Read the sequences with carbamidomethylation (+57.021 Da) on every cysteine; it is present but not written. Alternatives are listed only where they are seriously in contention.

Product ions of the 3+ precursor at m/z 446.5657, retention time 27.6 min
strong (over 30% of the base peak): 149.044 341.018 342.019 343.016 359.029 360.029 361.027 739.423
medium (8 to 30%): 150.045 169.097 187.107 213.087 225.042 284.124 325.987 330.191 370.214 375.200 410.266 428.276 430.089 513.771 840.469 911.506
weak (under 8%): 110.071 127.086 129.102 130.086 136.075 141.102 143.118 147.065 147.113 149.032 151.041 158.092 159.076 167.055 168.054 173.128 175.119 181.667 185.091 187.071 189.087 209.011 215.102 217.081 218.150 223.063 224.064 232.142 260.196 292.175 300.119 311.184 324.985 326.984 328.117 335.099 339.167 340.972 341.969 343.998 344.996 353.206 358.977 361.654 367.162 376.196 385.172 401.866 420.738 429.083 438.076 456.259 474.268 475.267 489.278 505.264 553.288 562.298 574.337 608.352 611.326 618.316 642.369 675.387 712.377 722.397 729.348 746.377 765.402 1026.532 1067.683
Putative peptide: VDPDATPGRPNAK
Chance of being right: 0.99
Calculated mass: 1336.6735 Da; Precursor mass error: +1.3 ppm; Intensity explained: 20%; Bonds covered: 8 of 12; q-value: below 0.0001; Protein match: Abasic site processing protein (Rv3226c, O05872); Protein positions: 122-134; Protein's organism: Mycobacterium tuberculosis; Precursor neutral mass: 1336.675 Da; Order not shown by the fragments: V1-D2, G8-N11
Fragment matches:
mz,ion
147.113,y1
218.150,y2
642.369,y6
739.423,y7
370.214,y7++
840.469,y8
420.738,y8++
911.506,y9
456.259,y9++
1026.532,y10
513.771,y10++
562.298,y11++
375.200,y11+++
215.102,b2
129.102,y1-H2O
130.086,y1-NH3
722.397,y7-NH3
553.288,y11-H2O++
187.107,a2

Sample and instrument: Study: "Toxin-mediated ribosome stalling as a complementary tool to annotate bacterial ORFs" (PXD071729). The biological source of the sample is Mycobacterium tuberculosis H37Rv. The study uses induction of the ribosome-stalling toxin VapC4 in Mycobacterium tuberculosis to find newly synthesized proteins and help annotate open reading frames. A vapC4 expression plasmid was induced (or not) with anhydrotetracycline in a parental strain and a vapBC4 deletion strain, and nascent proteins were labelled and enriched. Digested with trypsin. Which instrument? Orbitrap Eclipse.